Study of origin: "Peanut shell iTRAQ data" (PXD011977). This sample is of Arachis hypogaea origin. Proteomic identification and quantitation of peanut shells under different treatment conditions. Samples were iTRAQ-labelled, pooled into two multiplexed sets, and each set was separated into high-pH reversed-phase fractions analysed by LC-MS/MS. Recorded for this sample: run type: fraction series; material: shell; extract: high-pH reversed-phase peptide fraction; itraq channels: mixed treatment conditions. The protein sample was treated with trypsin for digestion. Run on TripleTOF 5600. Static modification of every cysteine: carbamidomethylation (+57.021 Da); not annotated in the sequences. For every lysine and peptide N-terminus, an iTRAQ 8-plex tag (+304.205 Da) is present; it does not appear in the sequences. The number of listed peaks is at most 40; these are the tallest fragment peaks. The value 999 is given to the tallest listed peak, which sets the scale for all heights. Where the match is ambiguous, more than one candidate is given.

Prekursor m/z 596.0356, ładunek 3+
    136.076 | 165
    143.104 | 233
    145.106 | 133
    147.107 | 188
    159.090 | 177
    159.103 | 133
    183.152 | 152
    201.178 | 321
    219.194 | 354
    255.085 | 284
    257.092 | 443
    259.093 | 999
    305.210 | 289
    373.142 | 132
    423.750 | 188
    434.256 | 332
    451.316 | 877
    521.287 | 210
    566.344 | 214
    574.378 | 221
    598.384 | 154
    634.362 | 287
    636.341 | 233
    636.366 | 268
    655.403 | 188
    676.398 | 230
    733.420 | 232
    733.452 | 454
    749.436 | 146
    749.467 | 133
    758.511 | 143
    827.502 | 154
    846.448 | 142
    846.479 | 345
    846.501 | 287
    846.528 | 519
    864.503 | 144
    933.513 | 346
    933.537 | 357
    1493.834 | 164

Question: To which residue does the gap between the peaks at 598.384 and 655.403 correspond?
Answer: A gap of 57.019 fits glycine (G), residue mass 57.021.

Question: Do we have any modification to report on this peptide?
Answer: No modification to report.

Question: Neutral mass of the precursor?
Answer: 1785.085 Da, from (m/z − 1.00728) × 3.

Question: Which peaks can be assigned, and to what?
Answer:
451.316 → y1+
598.384 → y2+
655.403 → y3+
827.502 → y5+
521.287 → b2+
634.362 → b3+
733.452 → b4+
846.528 → b5+
305.210 → tag ion

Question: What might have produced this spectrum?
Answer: TDLVILATGFK
ID confidence: 99%

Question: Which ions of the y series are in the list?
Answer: y1, y2, y3 and y5.

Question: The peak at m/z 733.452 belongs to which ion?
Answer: At m/z 733.452 the ion is b4+, which denotes the first 4 residues (TDLV), charge 1+.